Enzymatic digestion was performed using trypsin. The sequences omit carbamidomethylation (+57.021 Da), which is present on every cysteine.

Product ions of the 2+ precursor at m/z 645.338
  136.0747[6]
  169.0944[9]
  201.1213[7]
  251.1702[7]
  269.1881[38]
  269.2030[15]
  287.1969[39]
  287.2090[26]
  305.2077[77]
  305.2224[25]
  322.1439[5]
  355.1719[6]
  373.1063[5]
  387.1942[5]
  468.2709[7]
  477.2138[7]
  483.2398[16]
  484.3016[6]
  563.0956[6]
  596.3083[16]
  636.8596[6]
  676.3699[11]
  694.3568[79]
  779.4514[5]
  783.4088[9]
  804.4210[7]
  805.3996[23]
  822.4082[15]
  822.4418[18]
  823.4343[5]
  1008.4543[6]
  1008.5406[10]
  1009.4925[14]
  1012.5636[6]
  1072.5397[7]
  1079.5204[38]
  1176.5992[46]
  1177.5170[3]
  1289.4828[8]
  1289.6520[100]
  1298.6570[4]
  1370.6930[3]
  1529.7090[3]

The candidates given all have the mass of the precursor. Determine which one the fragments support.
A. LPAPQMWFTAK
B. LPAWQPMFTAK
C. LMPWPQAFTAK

B. Compare the matched b and y ions: 3 for A, 6 for B and 2 for C.

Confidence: 0.98
Fragment matches:
ion	m/z
y2-NH3+	201.1213
internal PAW	355.1719
internal PMFT	477.2138
b5+	596.3083
y6+	694.3568
y7-H2O+	804.4210
y7-NH3+	805.3996
y7+	822.4082
b9+	1072.5397
y9+	1079.5204
y10+	1176.5992